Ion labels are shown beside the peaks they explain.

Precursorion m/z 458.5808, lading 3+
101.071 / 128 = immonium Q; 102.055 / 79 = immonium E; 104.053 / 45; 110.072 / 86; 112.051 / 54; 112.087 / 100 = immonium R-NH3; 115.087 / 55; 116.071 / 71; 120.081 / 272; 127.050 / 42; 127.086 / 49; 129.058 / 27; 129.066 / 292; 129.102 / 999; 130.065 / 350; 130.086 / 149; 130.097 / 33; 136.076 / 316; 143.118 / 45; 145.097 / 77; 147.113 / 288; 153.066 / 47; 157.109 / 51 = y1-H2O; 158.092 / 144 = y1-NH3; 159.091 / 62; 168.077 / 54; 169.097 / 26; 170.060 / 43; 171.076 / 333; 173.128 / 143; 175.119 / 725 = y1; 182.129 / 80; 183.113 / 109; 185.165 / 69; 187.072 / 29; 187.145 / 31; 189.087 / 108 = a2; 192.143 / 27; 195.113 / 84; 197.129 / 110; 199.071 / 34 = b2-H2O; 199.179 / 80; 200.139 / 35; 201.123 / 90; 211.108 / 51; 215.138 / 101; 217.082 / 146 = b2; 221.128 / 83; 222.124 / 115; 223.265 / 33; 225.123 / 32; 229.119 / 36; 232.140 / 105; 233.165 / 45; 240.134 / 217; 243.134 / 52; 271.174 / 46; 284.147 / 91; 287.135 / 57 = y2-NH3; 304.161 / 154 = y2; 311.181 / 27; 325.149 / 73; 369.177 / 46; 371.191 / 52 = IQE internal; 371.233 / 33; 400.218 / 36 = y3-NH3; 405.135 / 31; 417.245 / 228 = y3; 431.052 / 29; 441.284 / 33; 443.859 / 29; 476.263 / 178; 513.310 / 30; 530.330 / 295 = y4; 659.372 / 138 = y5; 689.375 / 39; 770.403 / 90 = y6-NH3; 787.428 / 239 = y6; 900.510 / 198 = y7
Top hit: TDEKIQELIER
How sure: 50%
Alternatives: TDEKIQELLER (50%)
I/L variants: identical fragment masses.

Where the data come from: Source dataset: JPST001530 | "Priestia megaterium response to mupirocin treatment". The sample derives from Priestia megaterium NBRC 15308 = ATCC 14581. Sample conditions: strain: NBRC 15308 (ATCC 14581). Digestion of the proteins employed trypsin. MS used: Q Exactive.